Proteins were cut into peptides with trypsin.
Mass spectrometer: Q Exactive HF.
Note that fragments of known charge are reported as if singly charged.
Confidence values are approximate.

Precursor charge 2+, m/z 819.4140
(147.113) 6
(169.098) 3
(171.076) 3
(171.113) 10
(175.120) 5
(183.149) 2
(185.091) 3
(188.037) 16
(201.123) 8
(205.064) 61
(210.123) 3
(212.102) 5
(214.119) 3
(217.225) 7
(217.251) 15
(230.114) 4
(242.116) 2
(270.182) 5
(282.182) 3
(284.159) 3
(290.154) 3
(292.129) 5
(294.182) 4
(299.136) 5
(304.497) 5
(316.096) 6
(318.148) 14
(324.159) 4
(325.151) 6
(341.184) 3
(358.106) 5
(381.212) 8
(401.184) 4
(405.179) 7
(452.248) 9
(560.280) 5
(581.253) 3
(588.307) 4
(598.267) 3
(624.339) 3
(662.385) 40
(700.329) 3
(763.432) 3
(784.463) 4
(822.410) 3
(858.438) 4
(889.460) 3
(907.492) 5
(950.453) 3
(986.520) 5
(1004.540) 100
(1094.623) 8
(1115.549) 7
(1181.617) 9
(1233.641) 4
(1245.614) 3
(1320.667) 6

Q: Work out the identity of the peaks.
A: y1 147.113 | int. IS 201.123 | b2 205.064 | int. TQ-H2O 212.102 | int. TQ 230.114 | int. PLA 282.182 | a3 290.154 | y2 294.182 | b3 318.148 | b4-CH4SO 341.184 | y3 381.212 | b4 405.179 | y4 452.248 | y6 662.385 | y7 763.432 | y9 907.492 | y10-H2O 986.520 | y10 1004.540 | y12 1233.641 | y13 1320.667

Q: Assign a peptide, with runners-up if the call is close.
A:
1. GM[Oxidation]ISTQPGSTPLASFK - high, 99%